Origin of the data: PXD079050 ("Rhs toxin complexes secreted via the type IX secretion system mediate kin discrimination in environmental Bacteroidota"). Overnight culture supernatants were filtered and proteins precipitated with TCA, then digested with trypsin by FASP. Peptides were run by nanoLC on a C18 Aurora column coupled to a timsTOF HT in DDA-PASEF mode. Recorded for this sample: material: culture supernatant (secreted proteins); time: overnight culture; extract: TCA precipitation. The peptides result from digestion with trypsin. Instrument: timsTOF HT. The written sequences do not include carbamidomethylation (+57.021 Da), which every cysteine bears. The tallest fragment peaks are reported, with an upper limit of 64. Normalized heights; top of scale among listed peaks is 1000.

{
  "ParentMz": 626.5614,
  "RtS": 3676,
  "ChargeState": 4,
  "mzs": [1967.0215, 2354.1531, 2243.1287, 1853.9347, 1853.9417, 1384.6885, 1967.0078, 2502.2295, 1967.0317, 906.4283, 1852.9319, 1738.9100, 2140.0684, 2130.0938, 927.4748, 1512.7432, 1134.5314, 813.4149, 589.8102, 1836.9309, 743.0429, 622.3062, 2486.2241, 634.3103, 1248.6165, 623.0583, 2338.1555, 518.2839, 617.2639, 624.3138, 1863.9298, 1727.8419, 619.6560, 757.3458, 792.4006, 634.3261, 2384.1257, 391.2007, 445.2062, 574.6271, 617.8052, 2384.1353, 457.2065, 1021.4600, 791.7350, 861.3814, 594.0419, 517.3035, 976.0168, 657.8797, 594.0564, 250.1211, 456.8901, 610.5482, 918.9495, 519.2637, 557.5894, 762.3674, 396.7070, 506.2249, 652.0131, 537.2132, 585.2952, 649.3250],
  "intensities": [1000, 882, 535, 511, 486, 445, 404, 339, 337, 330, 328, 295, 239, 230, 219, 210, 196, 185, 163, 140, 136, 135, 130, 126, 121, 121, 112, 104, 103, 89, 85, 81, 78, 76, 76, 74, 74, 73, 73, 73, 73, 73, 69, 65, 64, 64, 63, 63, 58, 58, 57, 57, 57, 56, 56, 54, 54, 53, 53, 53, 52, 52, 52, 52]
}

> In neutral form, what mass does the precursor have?
2502.216 Da; that is (m/z − 1.00728) times 4.

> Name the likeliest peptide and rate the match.
MQNYLDLLQHIIDNGTDKTDR (0.99)

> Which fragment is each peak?
1967.0215 -> y17, 2354.1531 -> y20-H2O, 1853.9347 -> y16, 1384.6885 -> y12, 906.4283 -> y8, 1738.9100 -> y15, 2130.0938 -> y18, 927.4748 -> y16^2, 1512.7432 -> y13, 1134.5314 -> y10, 813.4149 -> y14^2, 1836.9309 -> y16-NH3, 622.3062 -> p-NH3^4, 634.3103 -> y5, 624.3138 -> y11^2, 391.2007 -> y3, 445.2062 -> y8-NH3^2, 1021.4600 -> y9, 861.3814 -> b7-NH3, 918.9495 -> y16-NH3^2, 506.2249 -> internal NYLD, 537.2132 -> b4

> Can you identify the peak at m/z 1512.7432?
The ion observed at m/z 1512.7432 is y13. It represents the last 13 residues (QHIIDNGTDKTDR), charge 1+.

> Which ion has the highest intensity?
mz=1967.0215; ion=y17; description=the last 17 residues (LDLLQHIIDNGTDKTDR), charge 1+

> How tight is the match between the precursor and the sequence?
By calculation the m/z is 626.5616, which means an error of -0.3 ppm.

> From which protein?
Thymidylate synthase (thyA, A0A3M7TFS7), residues 1 to 21.